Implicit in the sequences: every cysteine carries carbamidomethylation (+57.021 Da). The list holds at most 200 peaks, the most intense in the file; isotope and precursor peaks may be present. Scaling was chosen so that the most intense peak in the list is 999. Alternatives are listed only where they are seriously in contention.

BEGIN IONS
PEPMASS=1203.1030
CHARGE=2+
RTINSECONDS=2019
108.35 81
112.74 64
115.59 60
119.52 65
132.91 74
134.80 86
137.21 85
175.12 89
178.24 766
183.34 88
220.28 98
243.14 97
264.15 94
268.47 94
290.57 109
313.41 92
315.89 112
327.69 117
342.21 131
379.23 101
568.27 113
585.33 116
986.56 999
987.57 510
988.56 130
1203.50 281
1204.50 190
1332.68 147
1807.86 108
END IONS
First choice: NKVSGVQMTQSSGDPGSSSGILIR
Confidence: 90%
Other possibilities: -
Modified residues: none
Elemental formula: C98H169N31O37S
Theoretical neutral mass: 2404.2016 Da
Explained intensity: 44%
Bond coverage: 6 of 23
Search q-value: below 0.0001
Observed mass: 2404.191 Da
Order not fixed by the main ion series: N1-K2, S4-V6, Q7-Q10, S11-D14, P15-I23
Peaks accounted for: 175.12: y1, 243.14: b2, 342.21: b3, 585.33: b6, 986.56: y10, 987.57: y10 M+1, 988.56: y10 M+2, 1332.68: y14

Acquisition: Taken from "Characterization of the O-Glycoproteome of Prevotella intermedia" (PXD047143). Biological source: Prevotella intermedia ATCC 25611 = DSM 20706. Peptides were produced with trypsin as the protease. Acquisition was done on Orbitrap Fusion Lumos.